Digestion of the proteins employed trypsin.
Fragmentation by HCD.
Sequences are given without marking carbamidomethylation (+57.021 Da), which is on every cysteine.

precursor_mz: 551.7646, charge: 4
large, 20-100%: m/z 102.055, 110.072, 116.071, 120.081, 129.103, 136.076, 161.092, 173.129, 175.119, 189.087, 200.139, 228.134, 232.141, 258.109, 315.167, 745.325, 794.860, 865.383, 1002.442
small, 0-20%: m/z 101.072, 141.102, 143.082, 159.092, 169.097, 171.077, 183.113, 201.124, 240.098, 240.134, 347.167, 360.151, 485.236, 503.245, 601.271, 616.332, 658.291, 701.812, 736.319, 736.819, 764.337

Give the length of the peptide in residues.
20 residues.

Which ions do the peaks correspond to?
mz,ion
175.12,y1 +R
232.14,y2 +G
347.17,y3 +D
764.34,y6 +CKE
865.38,y7 +T
1002.44,y8 +H
601.27,y10^2 +AQ
658.29,y11^2 +N
701.81,y12^2 +S
745.33,y13^2 +S
794.86,y14^2 +V
189.09,b2 +TS
503.25,b5 +SIN
616.33,b6 +L
736.32,y13-H2O^2
736.82,y13-NH3^2
171.08,b2-H2O
258.11,b3-H2O
485.24,b5-H2O
161.09,a2
173.13,internal SI-CO
183.11,internal SI-H2O
200.14,internal IN-CO
201.12,internal SI
228.13,internal IN
315.17,internal SIN
360.15,internal SSNA
101.07,Q immonium
102.06,E immonium
110.07,H immonium

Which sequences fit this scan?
{"TSSINLVSSNAQHTCKEDGR": 0.99}